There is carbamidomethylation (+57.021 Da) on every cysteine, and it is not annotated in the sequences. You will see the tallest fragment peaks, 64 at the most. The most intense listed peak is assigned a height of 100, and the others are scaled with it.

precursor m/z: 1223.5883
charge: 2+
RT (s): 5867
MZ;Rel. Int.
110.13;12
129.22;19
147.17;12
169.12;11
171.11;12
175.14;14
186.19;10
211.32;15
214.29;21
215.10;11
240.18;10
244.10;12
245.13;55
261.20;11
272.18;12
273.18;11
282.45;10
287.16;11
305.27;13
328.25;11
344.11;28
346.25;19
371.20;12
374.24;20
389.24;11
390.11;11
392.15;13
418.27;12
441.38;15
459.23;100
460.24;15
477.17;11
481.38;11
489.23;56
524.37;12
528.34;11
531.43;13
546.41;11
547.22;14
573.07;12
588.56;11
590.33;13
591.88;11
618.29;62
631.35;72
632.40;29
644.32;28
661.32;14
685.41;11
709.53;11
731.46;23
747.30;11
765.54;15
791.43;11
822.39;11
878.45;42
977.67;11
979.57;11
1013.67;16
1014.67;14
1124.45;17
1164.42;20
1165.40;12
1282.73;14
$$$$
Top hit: [Gln->pyro-Glu]-QYVDEFDGNIASFVFSGKPGTGK, probability 0.90
Matched intensity: 47%
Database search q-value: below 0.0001
Observed mass: 2445.162 Da
Identified fragments:
ion	m/z
y1-18	129.22
y1	147.17
y2-18	186.19
y3-18	287.16
y3	305.27
a3	346.25
b3	374.24
y5	459.23
y5 M+1	460.24
b4	489.23
a5	590.33
b5	618.29
y7	644.32
y8	731.46
b6-18	747.30
b6	765.54
y9	878.45
y10	977.67
y19^2	979.57
y11	1124.45
b10	1164.42
b10 M+1	1165.40
y13	1282.73

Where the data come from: This one is from Salmonella phage SPN3US. enzyme=trypsin. These spectra were measured on Orbitrap Fusion Lumos. Low-resolution MS/MS; allow 0.5 m/z on fragment masses.